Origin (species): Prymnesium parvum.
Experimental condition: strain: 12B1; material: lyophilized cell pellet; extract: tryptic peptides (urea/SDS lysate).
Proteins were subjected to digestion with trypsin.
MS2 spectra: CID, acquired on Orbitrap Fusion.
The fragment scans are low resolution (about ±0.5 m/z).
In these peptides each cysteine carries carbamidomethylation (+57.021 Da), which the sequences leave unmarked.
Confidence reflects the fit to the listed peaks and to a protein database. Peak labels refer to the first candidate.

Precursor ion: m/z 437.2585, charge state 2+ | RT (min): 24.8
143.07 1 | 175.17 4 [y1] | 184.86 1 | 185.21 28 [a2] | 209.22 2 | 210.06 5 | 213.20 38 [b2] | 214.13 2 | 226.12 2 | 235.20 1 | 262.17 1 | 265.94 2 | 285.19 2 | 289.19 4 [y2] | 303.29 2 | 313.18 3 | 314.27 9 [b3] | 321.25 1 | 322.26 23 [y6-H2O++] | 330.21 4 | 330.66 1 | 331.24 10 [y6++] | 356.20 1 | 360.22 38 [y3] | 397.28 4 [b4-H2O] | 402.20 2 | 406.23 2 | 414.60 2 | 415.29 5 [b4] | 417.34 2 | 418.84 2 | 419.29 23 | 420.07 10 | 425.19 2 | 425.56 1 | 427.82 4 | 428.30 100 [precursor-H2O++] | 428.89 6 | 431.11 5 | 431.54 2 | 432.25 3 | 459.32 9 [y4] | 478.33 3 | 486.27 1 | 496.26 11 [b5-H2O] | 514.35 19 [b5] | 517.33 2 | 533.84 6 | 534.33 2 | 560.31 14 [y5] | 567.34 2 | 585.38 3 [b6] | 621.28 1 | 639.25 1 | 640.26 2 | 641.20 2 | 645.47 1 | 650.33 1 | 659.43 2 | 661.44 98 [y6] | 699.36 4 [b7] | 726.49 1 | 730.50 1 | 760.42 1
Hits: {"LVTTVANR": "99%"}
Modifications: none
Chemical formula: C37H68N12O12
Calculated monoisotopic mass: 872.5080 Da
Precursor error: -6.3 ppm
Intensity explained: 77%
Bonds covered: 6 of 7
Taxon: Prymnesium parvum